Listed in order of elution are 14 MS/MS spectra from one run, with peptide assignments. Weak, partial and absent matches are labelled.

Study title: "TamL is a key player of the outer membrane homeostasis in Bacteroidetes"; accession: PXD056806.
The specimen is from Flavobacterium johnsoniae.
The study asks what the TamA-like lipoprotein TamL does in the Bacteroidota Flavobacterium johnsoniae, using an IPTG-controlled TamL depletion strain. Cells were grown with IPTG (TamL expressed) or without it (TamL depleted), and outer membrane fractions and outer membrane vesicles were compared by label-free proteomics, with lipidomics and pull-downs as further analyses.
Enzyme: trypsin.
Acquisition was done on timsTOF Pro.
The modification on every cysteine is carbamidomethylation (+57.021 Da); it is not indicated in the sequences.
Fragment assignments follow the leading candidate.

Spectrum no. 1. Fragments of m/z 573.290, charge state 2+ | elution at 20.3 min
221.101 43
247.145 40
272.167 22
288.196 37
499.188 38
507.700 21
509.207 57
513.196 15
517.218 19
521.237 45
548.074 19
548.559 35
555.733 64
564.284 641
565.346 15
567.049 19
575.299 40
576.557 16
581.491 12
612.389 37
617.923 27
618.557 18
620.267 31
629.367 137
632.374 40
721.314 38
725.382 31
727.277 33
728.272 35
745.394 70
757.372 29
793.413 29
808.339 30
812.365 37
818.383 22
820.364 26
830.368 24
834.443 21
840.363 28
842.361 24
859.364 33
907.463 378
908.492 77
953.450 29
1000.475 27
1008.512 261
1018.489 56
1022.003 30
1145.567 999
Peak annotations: 629.367 y5, 907.463 y7, 1008.512 y8, 221.101 b2-H2O, 499.188 b4-H2O, 727.277 b6-H2O, 728.272 b6-NH3, 840.363 b7-H2O, 953.450 b8-H2O, 564.284 parent-H2O++, 1145.567 parent
Top hit: HTYDNNLIR (prob. 0.90)
PTMs: none | Elemental formula: C49H76N16O16 | Theoretical neutral mass: 1144.5625 Da | Backbone bonds with an ion: 3 of 8 | Stretches of unproven order: Y3-D4, N5-R9

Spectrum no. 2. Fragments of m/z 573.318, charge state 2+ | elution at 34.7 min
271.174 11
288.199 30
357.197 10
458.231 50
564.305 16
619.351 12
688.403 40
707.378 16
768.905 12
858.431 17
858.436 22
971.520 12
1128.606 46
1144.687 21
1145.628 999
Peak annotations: 288.199 y2, 688.403 y6, 458.231 b4, 858.431 b8, 971.520 b9, 271.174 y2-NH3, 564.305 parent-H2O++, 1145.628 parent
Top hit: RSVDALSELR (prob. 0.90)
PTMs: none | Elemental formula: C47H84N16O17 | Theoretical neutral mass: 1144.6200 Da | Backbone bonds with an ion: 3 of 9 | Protein's organism: Flavobacterium johnsoniae | Stretches of unproven order: R1-D4, A5-E8

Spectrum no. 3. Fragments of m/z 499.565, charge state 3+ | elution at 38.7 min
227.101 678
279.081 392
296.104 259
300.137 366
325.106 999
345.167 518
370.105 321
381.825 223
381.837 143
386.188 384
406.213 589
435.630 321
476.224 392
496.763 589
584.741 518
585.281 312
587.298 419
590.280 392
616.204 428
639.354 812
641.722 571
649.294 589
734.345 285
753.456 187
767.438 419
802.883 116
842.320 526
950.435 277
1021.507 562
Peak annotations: 639.354 y5, 587.298 y9++, 616.204 b4, 496.763 y8-H2O++, 296.104 a2
Top hit: CYYEELNHLQK (prob. 0.90)
PTMs: only the fixed ones | Elemental formula: C66H97N17O21S | Theoretical neutral mass: 1495.6766 Da | Backbone bonds with an ion: 3 of 10 | Protein's organism: Flavobacterium johnsoniae | Stretches of unproven order: C1-Y2, Y3-E4, E5-L6, N7-K11

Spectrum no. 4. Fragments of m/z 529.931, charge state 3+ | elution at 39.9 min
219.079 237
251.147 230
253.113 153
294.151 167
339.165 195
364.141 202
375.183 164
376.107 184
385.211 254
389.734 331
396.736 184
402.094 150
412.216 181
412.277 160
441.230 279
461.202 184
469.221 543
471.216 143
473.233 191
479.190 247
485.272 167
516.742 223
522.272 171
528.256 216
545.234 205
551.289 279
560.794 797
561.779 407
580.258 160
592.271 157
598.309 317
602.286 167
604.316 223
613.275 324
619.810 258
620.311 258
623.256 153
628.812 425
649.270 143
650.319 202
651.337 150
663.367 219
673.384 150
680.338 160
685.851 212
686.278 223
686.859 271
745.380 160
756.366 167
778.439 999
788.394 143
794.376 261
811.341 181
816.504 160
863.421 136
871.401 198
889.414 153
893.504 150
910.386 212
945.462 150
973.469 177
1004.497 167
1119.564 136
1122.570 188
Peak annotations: 778.439 y6, 1119.564 y9, 628.812 y10++, 219.079 b2, 469.221 b4, 485.272 y4-H2O, 1004.497 y8-H2O, 619.810 y10-H2O++, 479.190 internal-HPED, 620.311 y10-H2O++ M+1
Top hit: SMIHPEDFKENIK (prob. 0.90)
PTMs: none | Elemental formula: C70H110N18O22S | Theoretical neutral mass: 1586.7763 Da | Backbone bonds with an ion: 4 of 12 | Protein's organism: Flavobacterium johnsoniae | Stretches of unproven order: S1-M2, P5-D7, F8-K13

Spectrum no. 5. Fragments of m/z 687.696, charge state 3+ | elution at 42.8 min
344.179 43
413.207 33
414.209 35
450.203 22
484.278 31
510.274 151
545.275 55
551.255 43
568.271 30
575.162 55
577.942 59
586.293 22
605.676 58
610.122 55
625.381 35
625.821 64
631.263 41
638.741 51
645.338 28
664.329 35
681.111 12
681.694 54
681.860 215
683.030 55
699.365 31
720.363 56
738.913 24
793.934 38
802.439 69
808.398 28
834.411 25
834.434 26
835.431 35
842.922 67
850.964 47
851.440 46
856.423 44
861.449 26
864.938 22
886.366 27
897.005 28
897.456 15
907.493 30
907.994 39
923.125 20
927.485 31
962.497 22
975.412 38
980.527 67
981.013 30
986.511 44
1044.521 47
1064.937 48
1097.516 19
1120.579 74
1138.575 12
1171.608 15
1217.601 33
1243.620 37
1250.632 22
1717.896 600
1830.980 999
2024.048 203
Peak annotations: 834.411 y7, 962.497 y8, 510.274 y9++, 1120.579 y10, 681.860 y12++, 802.439 y14++, 1717.896 y15, 1830.980 y16, 980.527 y17++, 344.179 b3, 586.293 b5, 699.365 b6, 907.493 y16-NH3++, 568.271 b5-H2O, 720.363 b13-H2O++, 681.694 parent-H2O+++, 484.278 internal-QLIE, 907.994 y16-NH3++ M+1
Top hit: TEINQLIETGKTEEEAKK (prob. 0.99)
PTMs: none | Elemental formula: C87H149N23O34 | Theoretical neutral mass: 2060.0637 Da | Backbone bonds with an ion: 10 of 17 | Protein's organism: Flavobacterium johnsoniae | Stretches of unproven order: I7-E8, T12-K18

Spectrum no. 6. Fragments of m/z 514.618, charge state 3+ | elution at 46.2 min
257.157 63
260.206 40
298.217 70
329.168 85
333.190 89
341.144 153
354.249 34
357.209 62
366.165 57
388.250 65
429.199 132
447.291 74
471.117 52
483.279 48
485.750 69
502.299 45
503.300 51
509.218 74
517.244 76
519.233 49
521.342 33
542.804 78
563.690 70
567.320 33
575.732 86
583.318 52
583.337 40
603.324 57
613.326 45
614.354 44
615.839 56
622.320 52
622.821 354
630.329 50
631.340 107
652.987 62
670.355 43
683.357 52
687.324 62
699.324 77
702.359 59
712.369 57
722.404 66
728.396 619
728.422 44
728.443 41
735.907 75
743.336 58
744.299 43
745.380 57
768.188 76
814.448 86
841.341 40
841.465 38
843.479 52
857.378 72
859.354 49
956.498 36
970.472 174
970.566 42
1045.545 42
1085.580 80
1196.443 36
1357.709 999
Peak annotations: 388.250 y3, 502.299 y4, 631.340 y5, 728.396 y6, 841.465 y7, 542.804 y9++, 622.821 y10++, 1357.709 y11, 735.907 y12++, 298.217 b3, 814.448 b7, 613.326 y5-H2O, 670.355 y11-H2O++, 683.357 b6-H2O, 341.144 internal-PEN, 517.244 internal-ICDK
Top hit: AIICDKLPENIQK (prob. 0.99)
PTMs: only the fixed ones | Elemental formula: C67H116N18O21S | Theoretical neutral mass: 1540.8283 Da | Backbone bonds with an ion: 9 of 12 | Protein's organism: Flavobacterium johnsoniae | Stretches of unproven order: D5-K6, I11-K13

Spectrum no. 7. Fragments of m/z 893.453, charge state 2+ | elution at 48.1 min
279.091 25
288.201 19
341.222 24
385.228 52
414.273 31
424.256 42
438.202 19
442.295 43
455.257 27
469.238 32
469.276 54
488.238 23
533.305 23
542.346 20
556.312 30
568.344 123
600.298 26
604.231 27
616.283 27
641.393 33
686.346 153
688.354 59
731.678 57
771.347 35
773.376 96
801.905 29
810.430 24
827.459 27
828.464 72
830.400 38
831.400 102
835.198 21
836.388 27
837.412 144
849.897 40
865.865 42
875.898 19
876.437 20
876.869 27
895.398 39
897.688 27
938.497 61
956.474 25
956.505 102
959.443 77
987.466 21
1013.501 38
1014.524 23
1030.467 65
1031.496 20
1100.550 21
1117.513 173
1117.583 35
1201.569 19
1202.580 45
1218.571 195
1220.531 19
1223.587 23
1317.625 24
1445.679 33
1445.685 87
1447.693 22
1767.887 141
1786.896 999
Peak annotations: 288.201 y2, 686.346 y6, 773.376 y7, 830.400 y8, 959.443 y9, 1030.467 y10, 1117.513 y11, 1218.571 y12, 1317.625 y13, 1445.685 y14, 341.222 b4, 469.276 b5, 568.344 b6, 827.459 b9, 956.505 b10, 1100.550 b12, 810.430 b9-NH3, 938.497 b10-H2O
Top hit: IAGVQVTSAEGSPDADIR (prob. 0.99)
PTMs: none | Elemental formula: C74H124N22O29 | Theoretical neutral mass: 1784.8905 Da | Backbone bonds with an ion: 10 of 17 | Protein's organism: Flavobacterium johnsoniae | Stretches of unproven order: I1-V4, P13-D16, I17-R18

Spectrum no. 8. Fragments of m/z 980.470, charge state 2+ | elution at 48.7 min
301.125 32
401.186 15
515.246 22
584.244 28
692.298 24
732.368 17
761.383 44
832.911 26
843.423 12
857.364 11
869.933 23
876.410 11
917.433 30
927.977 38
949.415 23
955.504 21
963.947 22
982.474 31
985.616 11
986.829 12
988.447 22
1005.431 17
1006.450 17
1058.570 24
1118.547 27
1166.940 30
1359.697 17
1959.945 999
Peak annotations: 761.383 y6, 876.410 y7, 1005.431 y8, 1118.547 y9, 1359.697 y11, 301.125 b2, 955.504 b9, 584.244 b6-NH3, 1959.945 parent
Top hit: NWVGGSLQIEDNQEKDK (prob. 0.90)
PTMs: none | Elemental formula: C83H130N24O31 | Theoretical neutral mass: 1958.9334 Da | Backbone bonds with an ion: 6 of 16 | Protein's organism: Flavobacterium johnsoniae | Stretches of unproven order: N1-W2, V3-S6, L7-Q8, N12-K17

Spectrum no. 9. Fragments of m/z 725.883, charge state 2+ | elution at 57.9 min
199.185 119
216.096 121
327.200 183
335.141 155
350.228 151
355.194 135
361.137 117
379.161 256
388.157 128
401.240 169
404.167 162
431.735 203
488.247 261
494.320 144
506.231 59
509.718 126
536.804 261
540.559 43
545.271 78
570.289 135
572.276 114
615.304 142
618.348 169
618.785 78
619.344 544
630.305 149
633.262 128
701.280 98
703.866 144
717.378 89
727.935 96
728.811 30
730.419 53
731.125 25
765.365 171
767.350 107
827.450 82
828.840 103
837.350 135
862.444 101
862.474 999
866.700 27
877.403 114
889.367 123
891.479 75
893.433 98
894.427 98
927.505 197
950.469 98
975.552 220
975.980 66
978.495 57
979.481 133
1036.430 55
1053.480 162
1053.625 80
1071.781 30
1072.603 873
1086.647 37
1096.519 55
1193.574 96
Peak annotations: 618.348 y5, 862.474 y7, 431.735 y7++, 975.552 y8, 1072.603 y9, 536.804 y9++, 216.096 b2, 379.161 b3, 572.276 b5-NH3, 717.378 parent-NH3++, 488.247 internal-NYPL, 570.289 internal-PLPFD
Top hit: TNYPLPFDKDLK (prob. 0.90)
PTMs: none | Elemental formula: C68H103N15O20 | Theoretical neutral mass: 1449.7504 Da | Backbone bonds with an ion: 5 of 11 | Protein's organism: Flavobacterium johnsoniae | Stretches of unproven order: T1-N2, P6-F7, D8-K12

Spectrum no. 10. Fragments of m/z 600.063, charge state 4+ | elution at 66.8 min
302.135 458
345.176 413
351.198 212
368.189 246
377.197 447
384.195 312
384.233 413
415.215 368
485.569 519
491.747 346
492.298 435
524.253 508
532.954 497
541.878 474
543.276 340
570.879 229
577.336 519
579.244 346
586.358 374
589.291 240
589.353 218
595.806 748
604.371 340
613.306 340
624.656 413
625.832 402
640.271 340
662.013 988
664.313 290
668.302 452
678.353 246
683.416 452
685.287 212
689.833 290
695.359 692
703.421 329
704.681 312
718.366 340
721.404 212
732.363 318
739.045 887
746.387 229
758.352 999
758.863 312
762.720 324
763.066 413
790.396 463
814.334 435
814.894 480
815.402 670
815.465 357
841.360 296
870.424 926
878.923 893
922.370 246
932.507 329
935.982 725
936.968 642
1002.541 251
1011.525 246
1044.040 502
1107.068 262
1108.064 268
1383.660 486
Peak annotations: 604.371 y5, 815.465 y7, 689.833 y12++, 758.352 y13++, 814.894 y14++, 878.923 y15++, 695.359 y18+++, 1107.068 y19++, 415.215 b4, 586.358 y5-H2O, 683.416 y6-H2O, 870.424 y15-NH3++, 718.366 b13-H2O++, 595.806 parent-NH3++++, 302.135 internal-AET, 345.176 internal-DKT, 815.402 y14++ M+1
Top hit: LAETLLQLHDDFGENPDKTLK (prob. 0.90)
PTMs: none | Elemental formula: C106H169N27O36 | Theoretical neutral mass: 2396.2224 Da | Backbone bonds with an ion: 9 of 20 | Protein's organism: Flavobacterium johnsoniae | Stretches of unproven order: L1-A2, D10-E14, N15-P16, D17-K21

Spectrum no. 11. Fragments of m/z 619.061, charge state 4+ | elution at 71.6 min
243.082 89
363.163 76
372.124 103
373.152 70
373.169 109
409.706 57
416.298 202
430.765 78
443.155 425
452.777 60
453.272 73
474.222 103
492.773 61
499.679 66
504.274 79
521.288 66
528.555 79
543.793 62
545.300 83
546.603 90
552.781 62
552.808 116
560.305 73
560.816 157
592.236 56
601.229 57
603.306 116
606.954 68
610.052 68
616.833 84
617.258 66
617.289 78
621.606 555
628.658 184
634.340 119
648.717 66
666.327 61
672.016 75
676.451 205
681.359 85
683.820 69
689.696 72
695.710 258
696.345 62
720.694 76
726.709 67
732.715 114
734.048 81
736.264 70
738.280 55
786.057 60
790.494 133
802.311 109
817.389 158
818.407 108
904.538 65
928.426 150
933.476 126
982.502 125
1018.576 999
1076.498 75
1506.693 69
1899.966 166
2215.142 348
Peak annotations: 416.298 y3, 676.451 y5, 790.494 y6, 904.538 y8, 452.777 y8++, 1018.576 y9, 1899.966 y16, 243.082 b2-H2O, 372.124 b3-H2O, 443.155 b4-H2O, 373.169 internal-DKE
Top hit: EMEAIDKEFNFTNGGNFIIKR (prob. 0.85)
PTMs: none | Elemental formula: C110H169N29O34S | Theoretical neutral mass: 2472.2107 Da | Backbone bonds with an ion: 6 of 20 | Protein's organism: Flavobacterium johnsoniae | Stretches of unproven order: E1-I5, D6-T12, F17-I18, I19-R21

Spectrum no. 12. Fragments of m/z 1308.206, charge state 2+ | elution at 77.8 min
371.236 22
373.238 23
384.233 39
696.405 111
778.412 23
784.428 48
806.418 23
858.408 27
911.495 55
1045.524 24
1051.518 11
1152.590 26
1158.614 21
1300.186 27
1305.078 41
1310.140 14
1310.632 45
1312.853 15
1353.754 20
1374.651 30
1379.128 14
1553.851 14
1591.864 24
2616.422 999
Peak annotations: 371.236 y3, 696.405 y6, 911.495 y8, 806.418 b7, 1591.864 b15, 1045.524 b10-H2O, 1158.614 b11-H2O, 778.412 a7
Top hit: ITVNQSYSGLISNTLLQSPDIPVR (prob. 0.60)

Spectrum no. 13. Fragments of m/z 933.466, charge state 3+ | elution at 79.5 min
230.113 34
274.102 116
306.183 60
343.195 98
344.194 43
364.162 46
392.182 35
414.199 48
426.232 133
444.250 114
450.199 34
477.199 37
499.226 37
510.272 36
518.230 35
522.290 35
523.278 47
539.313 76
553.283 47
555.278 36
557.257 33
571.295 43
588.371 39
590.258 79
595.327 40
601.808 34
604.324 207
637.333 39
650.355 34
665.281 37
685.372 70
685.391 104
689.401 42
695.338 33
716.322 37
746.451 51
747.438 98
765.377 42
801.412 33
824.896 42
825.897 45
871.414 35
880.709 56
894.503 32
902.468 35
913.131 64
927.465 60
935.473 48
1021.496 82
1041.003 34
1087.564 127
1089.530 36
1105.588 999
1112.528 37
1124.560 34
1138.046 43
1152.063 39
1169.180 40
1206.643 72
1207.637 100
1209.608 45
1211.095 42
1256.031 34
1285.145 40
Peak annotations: 588.371 y6, 746.451 y8, 1105.588 y11, 1206.643 y12, 1285.145 y24++, 230.113 b2, 343.195 b3, 444.250 b4, 685.391 b6, 1087.564 y11-H2O, 824.896 y16-NH3++, 1112.528 y21-H2O++, 426.232 b4-H2O, 539.313 b5-H2O, 927.465 parent-H2O+++, 274.102 internal-SAD, 392.182 internal-DYL, 414.199 internal-LQGD, 1207.637 y12 M+1
Top hit: TQITLQGDYLSADWTPDFGTGIIGTK (prob. 0.90)
PTMs: none | Elemental formula: C126H192N30O42 | Theoretical neutral mass: 2797.3810 Da | Backbone bonds with an ion: 8 of 25 | Protein's organism: Flavobacterium johnsoniae | Stretches of unproven order: T1-Q2, L5-Q6, G7-W14, P16-F18, G19-T20, G21-K26

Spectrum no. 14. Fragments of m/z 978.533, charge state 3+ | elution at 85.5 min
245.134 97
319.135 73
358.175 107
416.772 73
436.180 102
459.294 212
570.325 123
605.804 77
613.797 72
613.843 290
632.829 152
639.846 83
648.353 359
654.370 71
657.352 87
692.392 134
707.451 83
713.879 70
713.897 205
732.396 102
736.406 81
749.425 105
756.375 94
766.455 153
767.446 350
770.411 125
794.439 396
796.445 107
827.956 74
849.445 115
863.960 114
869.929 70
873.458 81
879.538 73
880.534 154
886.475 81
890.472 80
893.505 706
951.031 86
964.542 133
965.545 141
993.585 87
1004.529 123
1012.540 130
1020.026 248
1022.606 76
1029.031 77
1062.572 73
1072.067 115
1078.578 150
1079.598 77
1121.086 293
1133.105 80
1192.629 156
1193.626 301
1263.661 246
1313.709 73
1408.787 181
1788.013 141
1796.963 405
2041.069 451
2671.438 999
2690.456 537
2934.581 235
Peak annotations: 459.294 y5, 794.439 y8, 893.505 y9, 964.542 y10, 1078.578 y11, 1192.629 y12, 1263.661 y13, 732.396 y15++, 849.445 y17++, 245.134 b2, 766.455 b7, 879.538 b8, 2041.069 b20, 2671.438 y27-H2O, 436.180 internal-NFSS, 965.545 y10 M+1
Top hit: MIPPLTIIAATNFSSIANNAVTYAAGLAK (prob. 0.90)
PTMs: none | Elemental formula: C133H217N33O39S | Theoretical neutral mass: 2932.5732 Da | Backbone bonds with an ion: 12 of 28 | Protein's organism: Flavobacterium johnsoniae | Stretches of unproven order: M1-I2, P3-I7, A9-N12, F13-S14, S15-I16, T22-A24, A25-K29